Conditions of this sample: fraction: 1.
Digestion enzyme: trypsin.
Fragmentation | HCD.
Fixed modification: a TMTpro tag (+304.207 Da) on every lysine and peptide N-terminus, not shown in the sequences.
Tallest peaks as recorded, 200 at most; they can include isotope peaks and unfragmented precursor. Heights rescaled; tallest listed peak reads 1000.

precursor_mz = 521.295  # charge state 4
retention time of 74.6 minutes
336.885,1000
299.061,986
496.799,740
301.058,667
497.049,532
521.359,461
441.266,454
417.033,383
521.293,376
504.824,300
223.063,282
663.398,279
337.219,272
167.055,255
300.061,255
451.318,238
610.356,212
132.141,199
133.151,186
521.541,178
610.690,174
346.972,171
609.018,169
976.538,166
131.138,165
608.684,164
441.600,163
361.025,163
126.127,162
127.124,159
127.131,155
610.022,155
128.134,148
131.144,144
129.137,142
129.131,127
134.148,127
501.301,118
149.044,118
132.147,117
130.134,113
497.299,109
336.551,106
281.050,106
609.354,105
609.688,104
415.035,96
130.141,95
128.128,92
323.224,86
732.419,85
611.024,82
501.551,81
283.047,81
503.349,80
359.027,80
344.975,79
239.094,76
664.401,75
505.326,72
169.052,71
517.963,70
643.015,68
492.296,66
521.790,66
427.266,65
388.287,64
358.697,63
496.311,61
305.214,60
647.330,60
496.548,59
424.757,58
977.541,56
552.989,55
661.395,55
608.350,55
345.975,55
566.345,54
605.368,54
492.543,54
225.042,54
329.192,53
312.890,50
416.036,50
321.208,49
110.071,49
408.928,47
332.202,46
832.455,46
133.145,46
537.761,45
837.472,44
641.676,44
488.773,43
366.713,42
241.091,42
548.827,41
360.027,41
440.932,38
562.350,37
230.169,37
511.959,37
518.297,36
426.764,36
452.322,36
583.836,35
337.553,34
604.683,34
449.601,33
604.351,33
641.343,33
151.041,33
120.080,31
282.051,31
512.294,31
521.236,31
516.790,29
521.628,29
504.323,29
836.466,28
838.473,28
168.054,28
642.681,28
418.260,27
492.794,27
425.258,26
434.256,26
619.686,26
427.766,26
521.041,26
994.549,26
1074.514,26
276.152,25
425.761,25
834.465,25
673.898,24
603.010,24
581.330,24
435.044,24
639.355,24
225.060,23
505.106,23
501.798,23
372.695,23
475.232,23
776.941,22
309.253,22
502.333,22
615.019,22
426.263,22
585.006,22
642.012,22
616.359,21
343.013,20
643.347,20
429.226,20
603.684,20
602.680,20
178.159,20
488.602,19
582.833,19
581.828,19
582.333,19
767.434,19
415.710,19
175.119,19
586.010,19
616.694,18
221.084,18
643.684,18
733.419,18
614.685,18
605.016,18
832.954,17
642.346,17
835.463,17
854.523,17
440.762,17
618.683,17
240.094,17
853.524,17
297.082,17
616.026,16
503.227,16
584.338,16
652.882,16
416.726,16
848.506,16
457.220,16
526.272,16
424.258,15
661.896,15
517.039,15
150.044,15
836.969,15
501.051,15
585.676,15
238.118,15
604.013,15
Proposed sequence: RKDPFS(ph)PDK (95%)
Modifications: phosphorylation on S6 | Molecular formula: C72[13C]21H152N17[15N]6O27P | Theoretical neutral mass: 2081.1492 Da | Intensity explained: 42% | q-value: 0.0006 | Neutral mass: 2081.151 Da | Order not fixed by the main ion series: R1-D3, P4-F5
Peaks accounted for: 120.080 = F immonium | 126.127 = tag reporter | 127.124 = tag reporter | 127.131 = tag reporter | 128.128 = tag reporter | 128.134 = tag reporter | 129.131 = tag reporter | 129.137 = tag reporter | 130.134 = tag reporter | 130.141 = tag reporter | 131.138 = tag reporter | 131.144 = tag reporter | 132.141 = tag reporter | 132.147 = tag reporter | 133.145 = tag reporter | 133.151 = tag reporter | 134.148 = tag reporter | 305.214 = intact tag | 332.202 = y3 2+ | 336.885 = b3 3+ | 337.219 = b3 3+ isotope | 337.553 = b3 3+ 2nd isotope | 366.713 = y4-H3PO4 2+ | 418.260 = b5 3+ | 451.318 = y1 | 452.322 = y1 isotope | 488.773 = y6-H3PO4 2+ | 496.311 = b3-NH3 2+ | 496.799 = prec-H3PO4 4+ | 497.049 = prec-H3PO4 4+ isotope | 497.299 = prec-H3PO4 4+ 2nd isotope | 504.824 = b3 2+ | 505.326 = b3 2+ isotope | 516.790 = prec-H2O 4+ | 517.039 = prec-NH3 4+ | 521.293 = prec 4+ | 521.541 = prec 4+ isotope | 521.790 = prec 4+ 2nd isotope | 537.761 = y6 2+ | 566.345 = y2 | 661.395 = b6-H3PO4 2+ | 661.896 = b6-H3PO4 2+ isotope | 663.398 = y3 | 664.401 = y3 isotope | 732.419 = y4-H3PO4 | 733.419 = y4-H3PO4 isotope | 767.434 = b8-H3PO4 2+ | 976.538 = y6-H3PO4 | 977.541 = y6-H3PO4 isotope | 1074.514 = y6